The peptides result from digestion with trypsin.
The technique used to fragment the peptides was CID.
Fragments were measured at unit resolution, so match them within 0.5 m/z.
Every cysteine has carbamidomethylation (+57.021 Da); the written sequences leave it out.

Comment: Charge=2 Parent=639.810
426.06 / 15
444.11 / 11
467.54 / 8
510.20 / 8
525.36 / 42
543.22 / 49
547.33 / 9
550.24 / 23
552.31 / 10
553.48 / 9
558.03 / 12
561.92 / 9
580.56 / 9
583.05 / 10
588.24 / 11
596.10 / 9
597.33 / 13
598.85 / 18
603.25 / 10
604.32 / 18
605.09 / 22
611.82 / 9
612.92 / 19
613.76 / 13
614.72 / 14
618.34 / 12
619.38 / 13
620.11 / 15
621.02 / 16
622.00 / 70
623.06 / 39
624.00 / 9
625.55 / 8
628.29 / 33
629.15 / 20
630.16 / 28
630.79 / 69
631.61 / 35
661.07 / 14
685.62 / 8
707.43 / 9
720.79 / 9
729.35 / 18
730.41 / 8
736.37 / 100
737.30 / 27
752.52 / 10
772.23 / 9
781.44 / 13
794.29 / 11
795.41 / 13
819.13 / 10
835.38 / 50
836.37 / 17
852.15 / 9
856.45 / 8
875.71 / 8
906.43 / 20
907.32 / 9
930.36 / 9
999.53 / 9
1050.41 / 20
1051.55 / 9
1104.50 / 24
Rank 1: DLGSAVWDM[Oxidation]IR [very strong]
Elemental formula: C55H87N15O18S | Calculated mass: 1277.6074 Da | Cleavages seen: 6 of 10
Matched peaks: 444.11 -> b5; 543.22 -> b6; 550.24 -> y4; 630.79 -> precursor-H2O 2+; 729.35 -> b7; 730.41 -> b7 13C; 736.37 -> y5; 737.30 -> y5 13C; 835.38 -> y6; 836.37 -> y6 13C; 906.43 -> y7; 907.32 -> y7 13C; 1050.41 -> y9; 1051.55 -> y9 13C; 1104.50 -> b10